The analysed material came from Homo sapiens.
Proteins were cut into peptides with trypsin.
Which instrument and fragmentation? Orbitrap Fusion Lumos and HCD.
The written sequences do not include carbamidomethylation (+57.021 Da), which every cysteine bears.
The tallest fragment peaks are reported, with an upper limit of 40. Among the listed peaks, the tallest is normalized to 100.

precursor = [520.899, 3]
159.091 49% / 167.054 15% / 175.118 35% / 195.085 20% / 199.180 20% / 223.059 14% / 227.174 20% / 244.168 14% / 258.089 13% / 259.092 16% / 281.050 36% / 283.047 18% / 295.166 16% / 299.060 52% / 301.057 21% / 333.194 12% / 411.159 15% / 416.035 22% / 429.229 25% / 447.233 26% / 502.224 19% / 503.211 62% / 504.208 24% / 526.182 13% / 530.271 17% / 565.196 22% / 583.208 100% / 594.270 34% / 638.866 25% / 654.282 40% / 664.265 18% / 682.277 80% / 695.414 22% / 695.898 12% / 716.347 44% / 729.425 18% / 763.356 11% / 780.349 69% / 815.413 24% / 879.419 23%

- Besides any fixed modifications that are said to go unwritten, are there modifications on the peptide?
  Yes. On the peptide: oxidation on M10.

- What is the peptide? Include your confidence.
  HGTDDGVVWM(ox)NWK
Match probability: 99%

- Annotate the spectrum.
    159.091 imm. W
  195.085 b2
  333.194 y2
  411.159 b4
  447.233 y3
  526.182 b5
  530.271 y4-CH4SO
  565.196 b6-H2O
  583.208 b6
  594.270 y4
  654.282 a7
  664.265 b7-H2O
  682.277 b7
  716.347 y5-CH4SO
  780.349 y5
  815.413 y6-CH4SO
  879.419 y6